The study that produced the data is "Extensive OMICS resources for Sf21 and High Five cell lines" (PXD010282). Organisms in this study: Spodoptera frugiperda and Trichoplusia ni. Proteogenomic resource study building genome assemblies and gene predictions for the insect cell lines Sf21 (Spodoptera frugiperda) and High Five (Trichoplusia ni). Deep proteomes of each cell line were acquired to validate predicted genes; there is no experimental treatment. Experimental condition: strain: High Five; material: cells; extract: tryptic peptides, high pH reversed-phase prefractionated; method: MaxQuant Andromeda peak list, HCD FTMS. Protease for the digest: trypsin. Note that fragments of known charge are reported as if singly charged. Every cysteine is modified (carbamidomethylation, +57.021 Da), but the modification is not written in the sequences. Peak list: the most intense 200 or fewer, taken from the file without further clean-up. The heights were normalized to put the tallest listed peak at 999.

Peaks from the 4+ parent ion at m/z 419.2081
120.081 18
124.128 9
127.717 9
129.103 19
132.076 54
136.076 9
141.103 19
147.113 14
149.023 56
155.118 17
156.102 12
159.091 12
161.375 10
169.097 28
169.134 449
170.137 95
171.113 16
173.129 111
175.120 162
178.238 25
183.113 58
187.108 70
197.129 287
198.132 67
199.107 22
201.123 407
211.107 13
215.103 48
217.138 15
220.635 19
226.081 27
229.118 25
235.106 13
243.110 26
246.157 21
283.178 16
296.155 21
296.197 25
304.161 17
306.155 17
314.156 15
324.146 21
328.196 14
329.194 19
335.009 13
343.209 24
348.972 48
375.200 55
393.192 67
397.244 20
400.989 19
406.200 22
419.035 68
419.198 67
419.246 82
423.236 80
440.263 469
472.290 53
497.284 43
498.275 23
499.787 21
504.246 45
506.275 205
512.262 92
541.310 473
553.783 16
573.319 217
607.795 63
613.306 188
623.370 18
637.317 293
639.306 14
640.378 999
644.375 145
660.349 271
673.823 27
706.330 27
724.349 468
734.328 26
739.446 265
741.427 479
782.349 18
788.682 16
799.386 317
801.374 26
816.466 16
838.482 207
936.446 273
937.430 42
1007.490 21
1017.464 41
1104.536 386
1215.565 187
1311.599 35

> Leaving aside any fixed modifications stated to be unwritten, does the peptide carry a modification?
No.

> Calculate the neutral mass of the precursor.
Result 1672.803 Da; calc: (m/z − 1.00728) × 4.

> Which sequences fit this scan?
VDLNQPAHWTHAER
Posterior probability: 0.99

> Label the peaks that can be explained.
175.120: y1 | 304.161: y2 | 375.200: y3 | 512.262: y4 | 613.306: y5 | 799.386: y6 | 936.446: y7 | 1007.490: y8 | 504.246: y8^2 | 1104.536: y9 | 673.823: y11^2 | 215.103: b2 | 1215.565: y10-17 | 607.795: y10-18^2 | 187.108: a2 | 306.155: internal PAH | 159.091: imm. W

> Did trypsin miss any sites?
Zero.

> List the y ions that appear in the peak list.
y1, y2, y3, y4, y5, y6, y7, y8, y9 and y11.